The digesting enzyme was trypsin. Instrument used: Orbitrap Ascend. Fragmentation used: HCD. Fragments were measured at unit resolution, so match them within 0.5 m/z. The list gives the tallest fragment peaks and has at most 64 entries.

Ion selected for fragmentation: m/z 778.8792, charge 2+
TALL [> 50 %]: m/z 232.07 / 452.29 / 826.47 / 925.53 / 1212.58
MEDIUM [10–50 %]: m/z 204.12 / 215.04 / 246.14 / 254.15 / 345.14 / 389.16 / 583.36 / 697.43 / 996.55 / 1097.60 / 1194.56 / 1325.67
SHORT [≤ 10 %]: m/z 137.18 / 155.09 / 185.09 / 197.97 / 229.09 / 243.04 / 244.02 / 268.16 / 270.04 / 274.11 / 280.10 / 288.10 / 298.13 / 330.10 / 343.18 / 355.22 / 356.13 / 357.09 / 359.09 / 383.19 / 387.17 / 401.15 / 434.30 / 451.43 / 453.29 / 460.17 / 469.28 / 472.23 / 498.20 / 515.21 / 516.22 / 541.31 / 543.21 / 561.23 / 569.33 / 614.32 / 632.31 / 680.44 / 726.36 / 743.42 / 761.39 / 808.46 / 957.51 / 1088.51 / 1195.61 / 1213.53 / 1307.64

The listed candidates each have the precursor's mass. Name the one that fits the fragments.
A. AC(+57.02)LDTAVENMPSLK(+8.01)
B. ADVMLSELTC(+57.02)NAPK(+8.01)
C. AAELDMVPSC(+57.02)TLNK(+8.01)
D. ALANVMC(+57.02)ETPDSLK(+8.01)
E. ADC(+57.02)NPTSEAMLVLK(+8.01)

A (AC(+57.02)LDTAVENMPSLK(+8.01)). Matched b and y ions per candidate: 18 for A, 2 for B, 2 for C, 8 for D and 3 for E.

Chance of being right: 99%
Marked peaks:
| m/z | ion |
|---|---|
| 137.18 | y1-H2O |
| 155.09 | y1 |
| 204.12 | a2 |
| 215.04 | b2-NH3 |
| 232.07 | b2 |
| 268.16 | y2 |
| 345.14 | b3 |
| 355.22 | y3 |
| 434.30 | y4-H2O |
| 452.29 | y4 |
| 453.29 | y4 iso1 |
| 460.17 | b4 |
| 543.21 | b5-H2O |
| 561.23 | b5 |
| 583.36 | y5 |
| 614.32 | b6-H2O |
| 632.31 | b6 |
| 680.44 | y6-NH3 |
| 697.43 | y6 |
| 743.42 | y13++ |
| 808.46 | y7-H2O |
| 826.47 | y7 |
| 925.53 | y8 |
| 957.51 | b9-NH3 |
| 996.55 | y9 |
| 1088.51 | b10-NH3 |
| 1097.60 | y10 |
| 1194.56 | y11-H2O |
| 1212.58 | y11 |
| 1213.53 | y11 iso1 |
| 1307.64 | y12-H2O |
| 1325.67 | y12 |